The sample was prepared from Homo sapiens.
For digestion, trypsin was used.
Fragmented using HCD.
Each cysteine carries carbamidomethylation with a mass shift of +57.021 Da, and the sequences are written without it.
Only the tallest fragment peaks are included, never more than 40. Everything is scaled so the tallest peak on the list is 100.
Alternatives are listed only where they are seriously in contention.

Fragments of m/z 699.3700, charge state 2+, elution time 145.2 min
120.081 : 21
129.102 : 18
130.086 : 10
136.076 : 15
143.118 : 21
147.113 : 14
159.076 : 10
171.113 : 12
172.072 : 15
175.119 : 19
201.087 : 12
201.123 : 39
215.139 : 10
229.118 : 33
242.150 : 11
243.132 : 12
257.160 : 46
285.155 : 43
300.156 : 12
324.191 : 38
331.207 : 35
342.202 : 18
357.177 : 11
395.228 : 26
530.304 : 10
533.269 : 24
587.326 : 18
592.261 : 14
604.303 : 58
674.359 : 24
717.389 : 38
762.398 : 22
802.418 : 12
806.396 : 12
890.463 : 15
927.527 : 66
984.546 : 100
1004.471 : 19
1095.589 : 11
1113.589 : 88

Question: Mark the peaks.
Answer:
175.119	y1 +R
331.207	y3 +VG
533.269	y5 +SD
604.303	y6 +A
717.389	y7 +L
927.527	y9 +PL
984.546	y10 +G
1113.589	y11 +E
172.072	b2 +[+43.0058]-AG
285.155	b3 +I
257.160	a3
143.118	GI-CO internal
159.076	AS internal
171.113	GI internal
215.139	IE-CO internal
243.132	IE internal
300.156	GIE internal
357.177	GIEG internal

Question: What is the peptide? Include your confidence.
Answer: [+43.0058]-AGIEGPLLASDVGR
Chance of being right: 99%

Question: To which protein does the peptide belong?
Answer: Protein SON (SON, P18583), residues 1750 to 1763.

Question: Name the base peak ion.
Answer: Assignment for m/z 984.546: y10, i.e. the last 10 residues (GPLLASDVGR), charge 1+.